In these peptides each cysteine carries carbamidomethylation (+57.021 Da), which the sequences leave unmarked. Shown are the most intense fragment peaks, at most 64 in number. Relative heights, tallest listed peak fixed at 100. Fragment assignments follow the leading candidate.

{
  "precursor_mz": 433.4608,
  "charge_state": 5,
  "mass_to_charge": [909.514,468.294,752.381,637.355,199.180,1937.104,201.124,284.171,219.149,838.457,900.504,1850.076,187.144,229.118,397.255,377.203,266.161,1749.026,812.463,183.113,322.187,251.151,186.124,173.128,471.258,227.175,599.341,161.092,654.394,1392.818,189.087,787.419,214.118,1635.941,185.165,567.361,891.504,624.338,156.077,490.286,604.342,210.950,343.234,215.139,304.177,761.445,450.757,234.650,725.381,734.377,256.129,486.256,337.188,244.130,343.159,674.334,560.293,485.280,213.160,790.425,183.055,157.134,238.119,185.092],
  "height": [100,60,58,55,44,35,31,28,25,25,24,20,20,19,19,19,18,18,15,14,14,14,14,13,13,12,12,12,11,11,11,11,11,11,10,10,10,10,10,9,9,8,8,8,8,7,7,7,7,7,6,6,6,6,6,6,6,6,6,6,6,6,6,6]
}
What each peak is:
m/z 161.092: internal ST-28
m/z 173.128: internal LS-28
m/z 183.113: internal LS-18
m/z 185.092: internal PS
m/z 187.144: internal TI-28
m/z 189.087: internal ST
m/z 199.180: a(2)
m/z 201.124: internal LS
m/z 215.139: internal TI
m/z 227.175: b(2)
m/z 229.118: internal ID
m/z 234.650: y(4)^2
m/z 238.119: internal PSA-18
m/z 244.130: internal DK
m/z 251.151: internal LH
m/z 256.129: internal PSA
m/z 266.161: y(2)-18
m/z 284.171: y(2)
m/z 322.187: internal ALH
m/z 343.159: internal PSAS
m/z 397.255: y(3)
m/z 450.757: b(8)^2
m/z 468.294: y(4)
m/z 486.256: internal IDKE
m/z 567.361: y(5)
m/z 654.394: y(6)
m/z 812.463: y(8)
m/z 891.504: y(9)-18
m/z 900.504: b(8)
m/z 909.514: y(9)
m/z 1392.818: y(13)
m/z 1635.941: y(15)
m/z 1749.026: y(16)
m/z 1850.076: y(17)
m/z 1937.104: y(18)
Candidates, best first:
* ILSTIDKELLKPSASVALHK | near certain, 99%
Chemical formula: C98H171N25O29; Calculated mass: 2162.2675 Da; Intensity explained: 63%; Bond coverage: 13 of 19; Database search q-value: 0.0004

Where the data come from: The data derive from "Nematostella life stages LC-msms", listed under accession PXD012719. The sample derives from Nematostella vectensis. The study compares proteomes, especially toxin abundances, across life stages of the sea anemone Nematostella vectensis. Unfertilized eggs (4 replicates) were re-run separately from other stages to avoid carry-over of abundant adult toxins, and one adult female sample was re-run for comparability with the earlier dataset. The proteins underwent trypsin digestion. Measured on Q Exactive. Note that fragments of known charge are reported as if singly charged.